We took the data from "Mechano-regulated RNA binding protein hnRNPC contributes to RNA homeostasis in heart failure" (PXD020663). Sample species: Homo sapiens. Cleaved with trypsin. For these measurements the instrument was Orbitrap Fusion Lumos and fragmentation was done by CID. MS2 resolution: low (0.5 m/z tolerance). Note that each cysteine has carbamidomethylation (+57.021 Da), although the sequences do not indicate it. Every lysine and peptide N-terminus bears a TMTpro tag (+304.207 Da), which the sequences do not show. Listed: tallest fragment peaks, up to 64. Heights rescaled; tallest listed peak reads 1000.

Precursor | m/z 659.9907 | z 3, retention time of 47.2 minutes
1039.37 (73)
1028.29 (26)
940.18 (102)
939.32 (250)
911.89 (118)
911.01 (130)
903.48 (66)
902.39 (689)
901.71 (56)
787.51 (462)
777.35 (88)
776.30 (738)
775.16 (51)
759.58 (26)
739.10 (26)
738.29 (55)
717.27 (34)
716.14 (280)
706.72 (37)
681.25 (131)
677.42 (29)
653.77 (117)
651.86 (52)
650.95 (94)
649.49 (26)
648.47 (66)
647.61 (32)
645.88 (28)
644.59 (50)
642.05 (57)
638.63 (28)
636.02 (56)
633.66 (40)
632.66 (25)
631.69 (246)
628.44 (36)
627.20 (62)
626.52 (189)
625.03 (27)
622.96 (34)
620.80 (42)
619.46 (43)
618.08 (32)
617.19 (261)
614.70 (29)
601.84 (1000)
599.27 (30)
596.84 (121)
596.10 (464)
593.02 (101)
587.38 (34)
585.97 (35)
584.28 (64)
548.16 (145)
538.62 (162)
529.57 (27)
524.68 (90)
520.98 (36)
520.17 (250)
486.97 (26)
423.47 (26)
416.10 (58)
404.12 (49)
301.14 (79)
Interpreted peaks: y3 +NDR 404.12, y5 +NV 617.19, y9 1039.37, y10 2+ +Y 601.84, b2 +NE 548.16, b4 +LD 776.30, b5 +Y 939.32, b6 2+ +H 538.62, b7 2+ +D 596.10, b8 2+ +A 631.69, b9 2+ +V 681.25, b10 2+ +N 738.29, y5-H2O 599.27, a2 or y9 2+ 520.17, y6 or y12 2+ 716.14, b11 2+ or y7 787.51, y8 or b13 2+ 902.39, y5 isotope 618.08, b4 isotope 777.35, b5 isotope 940.18
Match: NELDYHDAVNVNDR, 99%
Calculated mass: 1976.9513 Da; Precursor mass error: -0.5 ppm; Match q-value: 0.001; Source protein: Alpha-actinin-2 (ACTN2, P35609); Taxon: Homo sapiens; Peptide ends: one end was not made by the enzyme